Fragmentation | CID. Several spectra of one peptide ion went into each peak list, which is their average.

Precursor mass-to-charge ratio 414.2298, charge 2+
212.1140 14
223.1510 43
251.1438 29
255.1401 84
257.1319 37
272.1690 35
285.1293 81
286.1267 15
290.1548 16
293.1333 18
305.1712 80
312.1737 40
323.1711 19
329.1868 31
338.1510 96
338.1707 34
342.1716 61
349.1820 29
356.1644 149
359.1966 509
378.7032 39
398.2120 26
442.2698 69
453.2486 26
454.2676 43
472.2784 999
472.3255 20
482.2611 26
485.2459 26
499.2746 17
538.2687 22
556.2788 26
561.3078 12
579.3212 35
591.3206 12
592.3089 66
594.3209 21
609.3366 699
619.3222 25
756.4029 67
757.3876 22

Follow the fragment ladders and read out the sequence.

The precursor, m/z 414.2298 with charge state 2+, has neutral mass 826.445 Da.

y series | from C-terminus | start H2O + H+ (19.018):
y2 272.1690: +253.1512 = possibly P + R
y3 359.1966: +87.0276 = S
y4 472.2784: +113.0818 = L/I
y5 609.3366: +137.0582 = H
y6 756.4029: +147.0663 = F
Difference between MH+ and the last y ion: 71.05 = A

b-ion series, N-terminus onward, starting at 1.007 (a proton):
b(n) 356.1644: +355.1571 = a gap, left open
b(n) 556.2788: +200.1144 = possibly L/I + S, or T + V
The last b ion falls 253.16 short of MH+ minus water, which corresponds to possibly P + R

From these steps alone: AFHLS{253.1512}. Leu and Ile weigh the same, so both are written L.

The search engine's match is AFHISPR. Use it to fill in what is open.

PR accounts for the 253.1512 gap (calc. 253.154).
Whole peptide: calculated 826.445 Da, measured 826.445.

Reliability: 99%
Assignments: int HI-CO at 223.1510; int HI at 251.1438; y2-NH3 at 255.1401; int FH-CO at 257.1319; y2 at 272.1690; int FH at 285.1293; y5++ at 305.1712; b3-H2O at 338.1510; int HIS at 338.1707; y3-NH3 at 342.1716; b3 at 356.1644; y3 at 359.1966; y6++ at 378.7032; int FHI at 398.2120; y4-H2O at 454.2676; y4 at 472.2784; int FHIS at 485.2459; b5-H2O at 538.2687; b5 at 556.2788; y5-H2O at 591.3206; y5-NH3 at 592.3089; y5 at 609.3366; y6 at 756.4029